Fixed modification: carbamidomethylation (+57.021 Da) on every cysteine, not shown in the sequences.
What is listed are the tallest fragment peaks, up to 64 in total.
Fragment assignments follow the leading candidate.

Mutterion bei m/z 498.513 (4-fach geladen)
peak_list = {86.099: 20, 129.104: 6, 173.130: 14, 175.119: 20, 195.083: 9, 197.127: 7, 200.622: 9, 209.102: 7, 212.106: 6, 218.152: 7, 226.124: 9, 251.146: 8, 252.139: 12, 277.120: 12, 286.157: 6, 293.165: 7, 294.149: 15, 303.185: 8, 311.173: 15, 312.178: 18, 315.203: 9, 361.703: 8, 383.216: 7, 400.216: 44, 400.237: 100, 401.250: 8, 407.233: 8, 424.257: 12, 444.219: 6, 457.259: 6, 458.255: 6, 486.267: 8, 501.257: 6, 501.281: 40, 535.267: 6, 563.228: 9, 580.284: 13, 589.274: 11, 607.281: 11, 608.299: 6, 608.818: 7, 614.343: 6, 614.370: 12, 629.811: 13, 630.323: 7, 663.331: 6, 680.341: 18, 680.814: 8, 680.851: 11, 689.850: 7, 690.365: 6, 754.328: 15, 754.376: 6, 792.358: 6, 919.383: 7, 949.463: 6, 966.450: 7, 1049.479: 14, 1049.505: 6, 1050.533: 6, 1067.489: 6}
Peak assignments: y1 +R = 175.119 | y2 +Q = 303.185 | y3 +P = 400.237 | y3²⁺ = 200.622 | y4 +T = 501.281 | y4²⁺ = 251.146 | y5 +I = 614.370 | b2 +NP = 212.106 | b3 +V = 311.173 | b4 +L = 424.257 | b11²⁺ = 589.274 | y2-NH3 = 286.157 | y9-NH3²⁺ = 486.267 | b3-H2O = 293.165 | b3-NH3 = 294.149 | b4-NH3 = 407.233 | b11-H2O²⁺ = 580.284 | b12-H2O²⁺ = 629.811 | b12-NH3²⁺ = 630.323 | b13-H2O²⁺ = 680.341 | imm. L/I = 86.099
Best hit: NPVLQQDAHSSVTITPQR - 90%
Monoisotopic mass: 1990.0232 Da
Cleavages seen: 9 of 17
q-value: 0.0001
Species: Homo sapiens
Measured neutral mass: 1990.023 Da

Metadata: Organism: Homo sapiens. The digest was prepared with trypsin. Instrument of acquisition: TripleTOF 5600.